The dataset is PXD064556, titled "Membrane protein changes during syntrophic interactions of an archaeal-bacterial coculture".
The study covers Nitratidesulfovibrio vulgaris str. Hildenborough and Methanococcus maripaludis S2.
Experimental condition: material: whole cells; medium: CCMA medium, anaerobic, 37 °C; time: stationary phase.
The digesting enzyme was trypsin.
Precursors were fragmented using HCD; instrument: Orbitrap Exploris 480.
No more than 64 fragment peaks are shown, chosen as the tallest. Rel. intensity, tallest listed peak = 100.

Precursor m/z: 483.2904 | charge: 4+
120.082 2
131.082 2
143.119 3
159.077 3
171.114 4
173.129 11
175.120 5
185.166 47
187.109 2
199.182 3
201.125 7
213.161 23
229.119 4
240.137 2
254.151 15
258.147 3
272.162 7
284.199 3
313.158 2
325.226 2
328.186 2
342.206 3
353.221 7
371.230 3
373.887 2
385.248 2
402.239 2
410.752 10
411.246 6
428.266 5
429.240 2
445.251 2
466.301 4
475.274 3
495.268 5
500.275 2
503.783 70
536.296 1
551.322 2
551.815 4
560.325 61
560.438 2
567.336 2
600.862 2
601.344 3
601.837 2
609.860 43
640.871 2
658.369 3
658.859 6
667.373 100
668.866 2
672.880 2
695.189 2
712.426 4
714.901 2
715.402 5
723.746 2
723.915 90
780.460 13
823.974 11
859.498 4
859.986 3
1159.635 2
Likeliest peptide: IVASILDVLGEHVRPGVR - 0.99
PTMs: none; Calculated monoisotopic mass: 1929.1160 Da; Error: +8.5 ppm; Intensity explained: 94%; Backbone bonds with an ion: 12 of 17; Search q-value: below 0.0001; Taxon: Nitratidesulfovibrio vulgaris; Observed mass: 1929.132 Da
Peaks accounted for: {"y_12++": 667.373, "y_13++": 723.915, "y_9++": 503.783, "y_10++": 560.325, "a_2": 185.166, "y_11++": 609.860, "b_2": 213.161, "int. PGV": 254.151, "y_14++": 780.460, "y_15++": 823.974, "int. SI-CO": 173.129, "y_7++": 410.752, "int. SI": 201.125, "b_4-H2O": 353.221, "int. ASI": 272.162, "y_12-NH3++": 658.859, "y_1": 175.120, "y_4": 428.266, "y_13-NH3++": 715.402, "y_9-NH3++": 495.268, "int. VA": 171.114, "int. LD": 229.119, "y_16++": 859.498, "b_5-H2O": 466.301, "b_7": 712.426, "y_10-NH3++": 551.815, "int. VA-CO": 143.119, "b_4": 371.230, "y_8++": 475.274, "int. ILD": 342.206, "int. VAS": 258.147, "int. AS": 159.077, "b_3": 284.199, "y_12-H2O++": 658.369, "y_11-NH3++": 601.344, "int. LDV": 328.186, "int. VAS-H2O": 240.137, "y_7-NH3++": 402.239, "y_10+++": 373.887, "int. ASIL": 385.248, "int. SILD": 429.240, "y_5-NH3": 567.336, "y_12+++": 445.251, "int. AS-CO": 131.082, "y_10-H2O++": 551.322}